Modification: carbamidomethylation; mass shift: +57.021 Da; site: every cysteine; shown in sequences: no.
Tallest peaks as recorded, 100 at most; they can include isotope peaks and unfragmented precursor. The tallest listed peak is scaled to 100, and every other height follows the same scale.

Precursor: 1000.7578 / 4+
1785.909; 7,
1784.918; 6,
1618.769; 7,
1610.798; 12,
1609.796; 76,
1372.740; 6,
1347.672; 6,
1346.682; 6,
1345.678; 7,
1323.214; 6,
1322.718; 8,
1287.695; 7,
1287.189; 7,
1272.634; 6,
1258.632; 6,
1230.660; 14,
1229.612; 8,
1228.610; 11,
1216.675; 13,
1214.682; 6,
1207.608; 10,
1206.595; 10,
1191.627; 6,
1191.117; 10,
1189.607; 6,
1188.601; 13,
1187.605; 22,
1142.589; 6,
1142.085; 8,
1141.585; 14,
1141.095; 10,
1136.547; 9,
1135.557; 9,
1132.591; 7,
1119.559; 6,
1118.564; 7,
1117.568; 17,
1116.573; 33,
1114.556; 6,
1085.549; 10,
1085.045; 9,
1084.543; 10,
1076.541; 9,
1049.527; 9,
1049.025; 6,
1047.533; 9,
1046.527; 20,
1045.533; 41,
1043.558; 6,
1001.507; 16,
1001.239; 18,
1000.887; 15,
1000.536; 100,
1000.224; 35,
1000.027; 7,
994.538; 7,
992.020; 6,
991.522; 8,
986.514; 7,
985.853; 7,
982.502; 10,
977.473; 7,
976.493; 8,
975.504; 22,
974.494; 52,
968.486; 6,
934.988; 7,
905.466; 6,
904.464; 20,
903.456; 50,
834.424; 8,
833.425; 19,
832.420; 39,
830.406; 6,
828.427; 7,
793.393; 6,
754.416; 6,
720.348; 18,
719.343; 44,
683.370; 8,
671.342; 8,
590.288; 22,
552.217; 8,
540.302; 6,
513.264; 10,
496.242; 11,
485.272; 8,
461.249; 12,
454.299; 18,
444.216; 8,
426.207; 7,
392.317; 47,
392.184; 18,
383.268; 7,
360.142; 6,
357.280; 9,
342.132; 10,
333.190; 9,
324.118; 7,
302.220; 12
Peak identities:
| m/z | ion |
|---|---|
| 333.190 | y3+ +ASR |
| 461.249 | y4+ +Q |
| 590.288 | y5+ +E |
| 832.420 | y7+ +LE |
| 903.456 | y8+ +A |
| 974.494 | y9+ +A |
| 1045.533 | y10+ +A |
| 1116.573 | y11+ +A |
| 1187.605 | y12+ +A |
| 1258.632 | y13+ +A |
| 1345.678 | y14+ +S |
| 1272.634 | y25++ |
| 513.264 | b5+ |
| 683.370 | b7+ +GL |
| 754.416 | b8+ +A |
| 828.427 | b16++ |
| 1049.025 | b20++ |
| 444.216 | y4-NH3+ |
| 496.242 | b5-NH3+ |
| 485.272 | a5+ |
| 833.425 | y7+ isotope |
| 834.424 | y7+ 2nd isotope |
| 904.464 | y8+ isotope |
| 905.466 | y8+ 2nd isotope |
| 975.504 | y9+ isotope |
| 1049.527 | b20++ isotope |
| 1117.568 | y11+ isotope |
| 1118.564 | y11+ 2nd isotope |
| 1119.559 | y11+ 3rd isotope |
| 1188.601 | y12+ isotope |
| 1189.607 | y12+ 2nd isotope |
| 1346.682 | y14+ isotope |
Interpretation: GIDQVGLAVAEMDRVTQQNASLVEESAAAAAALEEQASR selected as M+1
P(correct): 98%
PTMs: none
Formula: C165H276N50O63S
Calculated mass: 3997.9651 Da
Intensity explained: 36%
Backbone bonds with an ion: 17 of 38
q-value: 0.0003
Precursor neutral mass: 3999.002 Da (M+1 peak)

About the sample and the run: The digesting enzyme was trypsin. Spectra from Q Exactive HF, fragmentation method HCD.